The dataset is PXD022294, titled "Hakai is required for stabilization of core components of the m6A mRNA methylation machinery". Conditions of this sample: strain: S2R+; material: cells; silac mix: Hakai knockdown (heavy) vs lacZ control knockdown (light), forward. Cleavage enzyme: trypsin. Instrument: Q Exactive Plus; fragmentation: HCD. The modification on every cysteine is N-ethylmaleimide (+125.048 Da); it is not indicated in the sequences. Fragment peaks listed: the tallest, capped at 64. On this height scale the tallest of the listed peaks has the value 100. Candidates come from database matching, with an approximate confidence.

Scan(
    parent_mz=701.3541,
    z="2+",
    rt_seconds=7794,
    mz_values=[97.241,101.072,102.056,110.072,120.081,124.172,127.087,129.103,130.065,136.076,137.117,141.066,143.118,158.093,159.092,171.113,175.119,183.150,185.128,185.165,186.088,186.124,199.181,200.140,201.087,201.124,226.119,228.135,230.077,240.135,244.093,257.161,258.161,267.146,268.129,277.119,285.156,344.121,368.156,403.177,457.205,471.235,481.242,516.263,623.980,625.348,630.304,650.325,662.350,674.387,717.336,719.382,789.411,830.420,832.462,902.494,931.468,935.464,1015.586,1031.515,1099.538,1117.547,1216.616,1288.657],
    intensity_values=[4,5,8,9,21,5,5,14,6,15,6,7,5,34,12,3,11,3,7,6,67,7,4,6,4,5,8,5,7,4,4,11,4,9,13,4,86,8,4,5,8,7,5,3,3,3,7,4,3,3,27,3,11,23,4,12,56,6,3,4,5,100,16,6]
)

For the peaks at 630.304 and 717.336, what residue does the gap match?
The match is serine (S): gap 87.032, residue mass 87.032.

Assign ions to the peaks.
175.119 [y1 +R] | 403.177 [y2 +C] | 516.263 [y3 +L] | 630.304 [y4 +N] | 717.336 [y5 +S] | 830.420 [y6 +L] | 931.468 [y7 +T] | 1117.547 [y8 +W] | 1216.616 [y9 +V] | 186.088 [b2 +NA] | 285.156 [b3 +V] | 471.235 [b4 +W] | 1099.538 [y8-H2O] | 267.146 [b3-H2O] | 268.129 [b3-NH3] | 158.093 [a2] | 257.161 [a3] | 143.118 [int. AV-CO] | 171.113 [int. AV] | 200.140 [int. NL-CO] | 201.124 [int. LS] | 228.135 [int. NL] | 159.092 [imm W]

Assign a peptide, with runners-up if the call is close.
- NAVWTLSNLCR, probability 99%

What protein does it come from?
Importin subunit alpha (Kap-alpha1, O76521), residues 242 to 252.

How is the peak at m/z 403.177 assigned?
The signal at m/z 403.177 corresponds to y2, namely the last 2 residues (CR), charge 1+.

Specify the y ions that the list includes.
y1, y2, y3, y4, y5, y6, y7, y8 and y9.

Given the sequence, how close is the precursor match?
Referenced to the computed m/z of 701.3508, the error is +4.7 ppm.